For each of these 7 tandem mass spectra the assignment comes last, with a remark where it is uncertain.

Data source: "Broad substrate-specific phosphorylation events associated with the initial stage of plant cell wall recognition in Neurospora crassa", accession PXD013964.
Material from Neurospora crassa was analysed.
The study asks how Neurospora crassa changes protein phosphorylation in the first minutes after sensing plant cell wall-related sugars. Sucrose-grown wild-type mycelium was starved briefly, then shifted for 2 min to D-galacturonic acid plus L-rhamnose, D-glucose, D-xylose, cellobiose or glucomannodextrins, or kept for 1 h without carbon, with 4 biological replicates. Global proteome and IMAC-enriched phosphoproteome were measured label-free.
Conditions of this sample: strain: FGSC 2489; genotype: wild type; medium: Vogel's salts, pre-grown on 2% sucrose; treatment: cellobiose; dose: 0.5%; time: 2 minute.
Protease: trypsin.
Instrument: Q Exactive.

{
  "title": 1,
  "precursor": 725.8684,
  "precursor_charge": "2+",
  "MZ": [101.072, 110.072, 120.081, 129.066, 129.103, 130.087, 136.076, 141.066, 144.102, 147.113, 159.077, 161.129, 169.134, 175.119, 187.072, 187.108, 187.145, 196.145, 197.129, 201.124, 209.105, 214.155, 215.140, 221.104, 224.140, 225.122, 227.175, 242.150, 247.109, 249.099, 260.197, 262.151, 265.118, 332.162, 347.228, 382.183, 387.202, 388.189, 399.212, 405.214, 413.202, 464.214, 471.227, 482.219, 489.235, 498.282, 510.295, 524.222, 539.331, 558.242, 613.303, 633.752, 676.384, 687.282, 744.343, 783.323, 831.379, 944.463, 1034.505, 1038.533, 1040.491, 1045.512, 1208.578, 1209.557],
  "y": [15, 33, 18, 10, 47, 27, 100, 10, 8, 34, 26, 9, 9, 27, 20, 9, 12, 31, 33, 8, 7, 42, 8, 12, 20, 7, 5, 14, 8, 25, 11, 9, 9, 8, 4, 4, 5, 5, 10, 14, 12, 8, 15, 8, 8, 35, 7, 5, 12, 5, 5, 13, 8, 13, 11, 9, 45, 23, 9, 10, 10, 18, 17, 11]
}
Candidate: QLYTLSMDVHSR isolated at M+1 (0.99)
Modifications: none
Elemental formula: C62H100N18O20S
Observed mass: 1449.722 Da (M+1 peak)
Fragment ions:
  175.119 y1
  262.151 y2
  399.212 y3
  498.282 y4
  613.303 y5
  744.343 y6
  831.379 y7
  944.463 y8
  1045.512 y9
  1208.578 y10
  242.150 b2
  405.214 b3
  382.183 y3-17
  224.140 b2-18
  225.122 b2-17
  387.202 b3-18
  388.189 b3-17
  489.235 b4-17
  101.072 a1
  214.155 a2
  187.145 internal TL-28
  197.129 internal TL-18
  201.124 internal LS
  215.140 internal TL
  247.109 internal YT-18
  265.118 internal YT
  332.162 internal LSM
  110.072 imm. H
  136.076 imm. Y

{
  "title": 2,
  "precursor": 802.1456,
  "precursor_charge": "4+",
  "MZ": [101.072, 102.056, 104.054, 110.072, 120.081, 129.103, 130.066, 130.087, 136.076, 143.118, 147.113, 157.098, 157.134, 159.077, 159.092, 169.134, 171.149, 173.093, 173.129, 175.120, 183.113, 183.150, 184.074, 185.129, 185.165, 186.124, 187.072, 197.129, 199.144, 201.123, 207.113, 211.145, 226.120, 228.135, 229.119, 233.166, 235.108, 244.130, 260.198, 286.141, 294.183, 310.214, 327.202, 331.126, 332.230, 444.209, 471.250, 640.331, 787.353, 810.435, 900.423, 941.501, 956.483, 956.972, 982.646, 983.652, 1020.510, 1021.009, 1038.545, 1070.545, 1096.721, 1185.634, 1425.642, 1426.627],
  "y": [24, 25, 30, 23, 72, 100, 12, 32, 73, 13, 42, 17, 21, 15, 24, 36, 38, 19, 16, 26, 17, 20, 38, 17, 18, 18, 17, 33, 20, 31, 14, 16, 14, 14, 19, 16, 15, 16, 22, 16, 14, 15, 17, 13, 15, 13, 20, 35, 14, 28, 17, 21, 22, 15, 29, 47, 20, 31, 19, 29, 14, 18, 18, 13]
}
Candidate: LSGADPVLGVEMASTGEVASFGVDKYEAYLK isolated at M+2 (0.90)
Modifications: none
Elemental formula: C143H223N33O48S
Observed mass: 3204.553 Da (M+2 peak)
Fragment ions:
  147.113 y1
  260.198 y2
  201.123 b2
  444.209 b5
  640.331 b7
  810.435 b9
  1038.545 b11
  129.103 y1-18
  130.087 y1-17
  183.113 b2-18
  173.129 a2
  286.141 internal GVE
  310.214 internal PVL
  331.126 internal SGAD
  102.056 imm. E
  104.054 imm. M
  120.081 imm. F
  136.076 imm. Y

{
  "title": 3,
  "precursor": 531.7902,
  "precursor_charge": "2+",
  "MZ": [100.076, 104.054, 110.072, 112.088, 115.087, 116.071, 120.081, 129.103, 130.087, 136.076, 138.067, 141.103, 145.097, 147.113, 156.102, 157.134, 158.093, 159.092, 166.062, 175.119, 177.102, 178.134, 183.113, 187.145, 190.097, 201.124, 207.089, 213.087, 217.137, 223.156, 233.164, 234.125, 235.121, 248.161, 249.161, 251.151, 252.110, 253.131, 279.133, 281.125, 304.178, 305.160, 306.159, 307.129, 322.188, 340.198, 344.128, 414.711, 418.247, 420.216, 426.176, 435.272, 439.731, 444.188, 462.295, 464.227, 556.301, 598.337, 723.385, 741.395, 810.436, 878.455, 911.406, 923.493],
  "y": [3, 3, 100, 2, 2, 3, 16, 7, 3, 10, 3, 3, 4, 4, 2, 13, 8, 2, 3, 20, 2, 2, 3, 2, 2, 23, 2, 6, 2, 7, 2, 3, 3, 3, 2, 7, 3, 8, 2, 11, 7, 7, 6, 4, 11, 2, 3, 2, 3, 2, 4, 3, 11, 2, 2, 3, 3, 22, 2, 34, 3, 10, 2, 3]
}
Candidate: AIHE(me)YLFR (0.90)
Modifications: methylation on E4
Elemental formula: C51H75N13O12
Precursor error: +0.0 ppm
Observed mass: 1061.566 Da
Fragment ions:
  175.119 y1
  435.272 y3
  598.337 y4
  878.455 y6
  439.731 y6(2+)
  322.188 b3
  741.395 b6
  158.093 y1-17
  305.160 y2-17
  418.247 y3-17
  304.178 b3-18
  723.385 b6-18
  157.134 a2
  223.156 internal IH-28
  251.151 internal IH
  253.131 internal HE(me)-28
  279.133 internal E(me)Y-28
  281.125 internal HE(me)
  307.129 internal E(me)Y
  420.216 internal E(me)YL
  426.176 internal HE(me)Y-18
  444.188 internal HE(me)Y
  110.072 imm. H
  112.088 imm. R-17
  120.081 imm. F
  136.076 imm. Y

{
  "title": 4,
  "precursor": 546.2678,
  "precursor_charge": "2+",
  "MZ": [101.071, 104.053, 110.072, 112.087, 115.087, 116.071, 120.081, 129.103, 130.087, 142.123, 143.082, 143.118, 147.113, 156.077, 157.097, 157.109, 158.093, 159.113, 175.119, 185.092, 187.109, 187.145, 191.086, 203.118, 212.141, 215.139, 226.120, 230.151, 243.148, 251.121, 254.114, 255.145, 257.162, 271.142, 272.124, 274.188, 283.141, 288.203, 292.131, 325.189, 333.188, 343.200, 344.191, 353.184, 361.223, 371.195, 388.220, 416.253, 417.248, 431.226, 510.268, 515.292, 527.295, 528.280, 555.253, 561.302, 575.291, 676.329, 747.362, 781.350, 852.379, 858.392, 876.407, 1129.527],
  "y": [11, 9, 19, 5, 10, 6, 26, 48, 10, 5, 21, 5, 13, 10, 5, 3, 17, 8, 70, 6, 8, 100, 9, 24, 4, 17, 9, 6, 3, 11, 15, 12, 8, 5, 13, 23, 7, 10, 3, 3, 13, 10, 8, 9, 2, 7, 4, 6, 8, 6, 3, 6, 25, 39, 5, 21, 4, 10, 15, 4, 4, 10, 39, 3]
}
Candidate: TIEADSAEVR isolated at M+1 (0.90)
Modifications: none
Elemental formula: C44H75N13O19
Observed mass: 1090.521 Da (M+1 peak)
Fragment ions:
  175.119 y1
  274.188 y2
  561.302 y5
  676.329 y6
  747.362 y7
  876.407 y8
  215.139 b2
  157.109 y1-18
  158.093 y1-17
  257.162 y2-17
  858.392 y8-18
  187.145 a2
  112.087 imm. R-17

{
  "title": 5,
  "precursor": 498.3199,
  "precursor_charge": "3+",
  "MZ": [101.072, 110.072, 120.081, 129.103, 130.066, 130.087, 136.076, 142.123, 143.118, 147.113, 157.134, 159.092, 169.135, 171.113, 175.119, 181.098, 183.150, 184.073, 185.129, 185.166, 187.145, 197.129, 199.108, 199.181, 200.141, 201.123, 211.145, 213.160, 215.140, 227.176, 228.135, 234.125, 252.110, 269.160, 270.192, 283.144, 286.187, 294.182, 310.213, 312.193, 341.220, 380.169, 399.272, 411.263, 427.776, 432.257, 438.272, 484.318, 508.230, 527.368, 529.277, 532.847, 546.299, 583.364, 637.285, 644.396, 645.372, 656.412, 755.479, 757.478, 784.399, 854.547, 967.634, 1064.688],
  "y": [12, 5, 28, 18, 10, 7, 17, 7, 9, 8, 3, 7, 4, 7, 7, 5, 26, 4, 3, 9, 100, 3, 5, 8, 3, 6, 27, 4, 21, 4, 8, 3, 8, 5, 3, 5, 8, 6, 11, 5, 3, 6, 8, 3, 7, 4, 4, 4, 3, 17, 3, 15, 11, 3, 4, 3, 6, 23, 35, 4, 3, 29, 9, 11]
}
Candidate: TLLTPLVVEKLPR(me) (0.65)
Observed mass: 1491.938 Da
Fragment ions:
  286.187 y2
  399.272 y3
  200.141 y3(2+)
  527.368 y4
  656.412 y5
  755.479 y6
  854.547 y7
  427.776 y7(2+)
  967.634 y8
  484.318 y8(2+)
  1064.688 y9
  532.847 y9(2+)
  583.364 y10(2+)
  215.140 b2
  269.160 y2-17
  197.129 b2-18
  310.213 b3-18
  411.263 b4-18
  644.396 b12-17(2+)
  187.145 a2
  171.113 internal TP-28
  181.098 internal TP-18
  183.150 internal PL-28
  185.166 internal LV-28
  199.108 internal TP
  199.181 internal LL-28
  211.145 internal PL
  213.160 internal LV
  227.176 internal LL
  294.182 internal LTP-18
  312.193 internal LTP

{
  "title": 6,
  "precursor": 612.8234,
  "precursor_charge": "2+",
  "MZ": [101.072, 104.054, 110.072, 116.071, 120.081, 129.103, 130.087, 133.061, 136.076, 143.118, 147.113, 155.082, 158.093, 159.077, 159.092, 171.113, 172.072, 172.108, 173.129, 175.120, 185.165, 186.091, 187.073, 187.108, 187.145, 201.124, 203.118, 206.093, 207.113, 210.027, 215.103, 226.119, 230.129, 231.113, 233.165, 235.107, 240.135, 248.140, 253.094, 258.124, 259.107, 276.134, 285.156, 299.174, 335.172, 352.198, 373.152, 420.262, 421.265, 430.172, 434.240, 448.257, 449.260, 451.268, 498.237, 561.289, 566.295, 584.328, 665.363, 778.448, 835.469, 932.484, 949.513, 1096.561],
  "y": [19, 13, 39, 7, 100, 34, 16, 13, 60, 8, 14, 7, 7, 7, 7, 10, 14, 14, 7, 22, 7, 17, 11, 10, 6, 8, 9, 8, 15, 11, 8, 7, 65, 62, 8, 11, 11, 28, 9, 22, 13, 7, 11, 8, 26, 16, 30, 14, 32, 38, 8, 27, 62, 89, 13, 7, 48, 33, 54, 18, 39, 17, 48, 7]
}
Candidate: QFNGLVDVYR(me) (0.40)
Observed mass: 1223.632 Da
Fragment ions:
  352.198 y2
  451.268 y3
  566.295 y4
  665.363 y5
  778.448 y6
  835.469 y7
  949.513 y8
  276.134 b2
  172.108 y1-17
  335.172 y2-17
  434.240 y3-17
  932.484 y8-17
  258.124 b2-18
  259.107 b2-17
  373.152 b3-17
  430.172 b4-17
  101.072 a1
  248.140 a2
  143.118 internal GL-28
  171.113 internal GL
  172.072 internal NG
  187.108 internal VD-28
  215.103 internal VD
  285.156 internal NGL
  120.081 imm. F
  136.076 imm. Y

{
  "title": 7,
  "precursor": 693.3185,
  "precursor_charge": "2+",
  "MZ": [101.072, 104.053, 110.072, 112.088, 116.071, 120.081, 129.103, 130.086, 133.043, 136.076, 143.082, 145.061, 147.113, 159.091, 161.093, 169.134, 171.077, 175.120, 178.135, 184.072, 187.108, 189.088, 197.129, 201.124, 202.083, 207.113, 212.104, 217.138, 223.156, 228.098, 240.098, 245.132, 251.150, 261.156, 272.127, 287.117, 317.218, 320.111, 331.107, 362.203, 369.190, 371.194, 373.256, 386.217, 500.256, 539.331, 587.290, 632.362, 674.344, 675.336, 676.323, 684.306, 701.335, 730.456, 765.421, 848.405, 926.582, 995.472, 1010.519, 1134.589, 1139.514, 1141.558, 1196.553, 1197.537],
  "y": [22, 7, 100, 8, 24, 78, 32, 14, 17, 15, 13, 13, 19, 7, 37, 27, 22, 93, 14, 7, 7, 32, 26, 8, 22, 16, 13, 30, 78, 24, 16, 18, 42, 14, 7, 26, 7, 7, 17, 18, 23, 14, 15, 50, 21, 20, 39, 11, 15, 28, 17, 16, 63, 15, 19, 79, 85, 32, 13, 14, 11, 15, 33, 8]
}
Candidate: TSGGSFFNSNPNR isolated at M+1 (0.99)
Modifications: none
Elemental formula: C58H85N19O21
Observed mass: 1384.622 Da (M+1 peak)
Fragment ions:
  175.120 y1
  386.217 y3
  500.256 y4
  587.290 y5
  701.335 y6
  848.405 y7
  995.472 y8
  1139.514 y10
  1196.553 y11
  189.088 b2
  684.306 b7
  369.190 y3-17
  171.077 b2-18
  228.098 b3-18
  161.093 a2
  184.072 internal SGG-18
  202.083 internal SGG
  112.088 imm. R-17
  120.081 imm. F